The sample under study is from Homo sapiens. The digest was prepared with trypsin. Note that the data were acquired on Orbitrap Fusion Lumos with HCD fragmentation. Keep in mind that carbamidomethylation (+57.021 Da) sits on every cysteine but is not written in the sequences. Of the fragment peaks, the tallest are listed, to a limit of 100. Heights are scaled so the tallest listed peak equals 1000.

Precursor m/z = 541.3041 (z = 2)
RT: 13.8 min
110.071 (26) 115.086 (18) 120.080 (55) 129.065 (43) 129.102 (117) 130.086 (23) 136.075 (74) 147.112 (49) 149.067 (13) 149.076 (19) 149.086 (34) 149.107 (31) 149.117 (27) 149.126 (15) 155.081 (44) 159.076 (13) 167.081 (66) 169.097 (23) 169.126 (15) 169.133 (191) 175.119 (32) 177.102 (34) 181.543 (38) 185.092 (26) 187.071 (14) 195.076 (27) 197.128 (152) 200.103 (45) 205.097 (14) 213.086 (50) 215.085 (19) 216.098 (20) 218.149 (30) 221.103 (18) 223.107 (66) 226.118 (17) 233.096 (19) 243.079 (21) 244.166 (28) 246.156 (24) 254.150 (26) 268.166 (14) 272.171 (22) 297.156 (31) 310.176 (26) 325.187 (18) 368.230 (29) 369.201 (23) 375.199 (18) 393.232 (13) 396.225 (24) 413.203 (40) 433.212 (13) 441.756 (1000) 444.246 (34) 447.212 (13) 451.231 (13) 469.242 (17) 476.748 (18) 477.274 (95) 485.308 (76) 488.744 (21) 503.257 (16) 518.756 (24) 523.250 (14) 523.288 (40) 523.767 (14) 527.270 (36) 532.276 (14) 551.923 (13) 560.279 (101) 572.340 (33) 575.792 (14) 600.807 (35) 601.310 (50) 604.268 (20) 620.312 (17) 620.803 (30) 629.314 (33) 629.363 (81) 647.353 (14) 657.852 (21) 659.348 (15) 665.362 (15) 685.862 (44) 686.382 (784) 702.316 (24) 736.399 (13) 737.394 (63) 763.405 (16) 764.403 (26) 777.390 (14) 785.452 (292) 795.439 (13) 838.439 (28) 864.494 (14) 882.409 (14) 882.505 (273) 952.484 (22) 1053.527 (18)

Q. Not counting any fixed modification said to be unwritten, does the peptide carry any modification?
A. No reportable modification.

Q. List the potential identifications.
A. AGAPVGGSPGLAK (99%)

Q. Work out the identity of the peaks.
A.
129.07 → b2
129.10 → y1-H2O
130.09 → y1-NH3
147.11 → y1
155.08 → internal PG
167.08 → internal SP-H2O
169.10 → internal AP
169.13 → internal PV-CO
185.09 → internal SP
197.13 → internal PV
200.10 → b3
218.15 → y2
226.12 → internal GAP
254.15 → internal PVG
268.17 → internal APV
297.16 → b4
325.19 → internal GAPV
368.23 → a5
393.23 → y9++
396.23 → b5
441.76 → y10++
477.27 → y11++
485.31 → y5
572.34 → y6
629.36 → y7
686.38 → y8
785.45 → y9
864.49 → y10-H2O
882.51 → y10